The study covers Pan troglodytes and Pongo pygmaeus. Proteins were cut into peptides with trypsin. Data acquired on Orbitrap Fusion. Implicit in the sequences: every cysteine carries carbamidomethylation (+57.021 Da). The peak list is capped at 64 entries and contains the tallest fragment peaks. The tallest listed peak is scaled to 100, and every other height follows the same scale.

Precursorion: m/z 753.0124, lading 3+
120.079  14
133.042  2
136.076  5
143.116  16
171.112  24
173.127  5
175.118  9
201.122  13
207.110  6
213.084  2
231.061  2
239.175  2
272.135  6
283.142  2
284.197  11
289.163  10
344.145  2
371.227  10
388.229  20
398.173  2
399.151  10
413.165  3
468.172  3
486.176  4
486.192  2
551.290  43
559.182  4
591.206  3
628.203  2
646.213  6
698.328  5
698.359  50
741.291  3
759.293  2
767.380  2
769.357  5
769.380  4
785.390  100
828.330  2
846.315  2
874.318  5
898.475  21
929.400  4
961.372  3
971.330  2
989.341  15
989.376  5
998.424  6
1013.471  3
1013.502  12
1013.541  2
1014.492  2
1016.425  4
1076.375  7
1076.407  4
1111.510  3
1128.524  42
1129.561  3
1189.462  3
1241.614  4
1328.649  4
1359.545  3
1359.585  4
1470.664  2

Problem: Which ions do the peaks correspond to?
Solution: y1 +R 175.118 | y2 +N 289.163 | y3 +V 388.229 | y4 +Y 551.290 | y5 +F 698.359 | y6 +S 785.390 | y7 +L 898.475 | y8 +D 1013.502 | y9 +D 1128.524 | y10 +I 1241.614 | y11 +S 1328.649 | b2 +AV 171.112 | b3 +I 284.197 | b4 +S 371.227 | b9 929.400 | b10 +S 1016.425 | y2-17 272.135 | y6-18 767.380 | y12-18 1470.664 | b10-18 998.424 | b11-18 1111.510 | a2 143.116 | internal IS-28 173.127 | internal IS 201.122 | internal DD 231.061 | internal IDD 344.145 | internal PDGE 399.151 | internal PDGEC 559.182 | internal PDGECS 646.213 | F immonium 120.079 | C(cam) immonium 133.042 | Y immonium 136.076

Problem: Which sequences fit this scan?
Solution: AVISPDGECSIDDLSFYVNR - very high, 99%

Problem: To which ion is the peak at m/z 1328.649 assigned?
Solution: m/z 1328.649 = y11; the last 11 residues (SIDDLSFYVNR), charge 1+.

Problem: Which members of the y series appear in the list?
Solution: y1, y2, y3, y4, y5, y6, y7, y8, y9, y10 and y11.

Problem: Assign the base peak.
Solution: The m/z 785.390 peak is y6, meaning the last 6 residues (SFYVNR), charge 1+.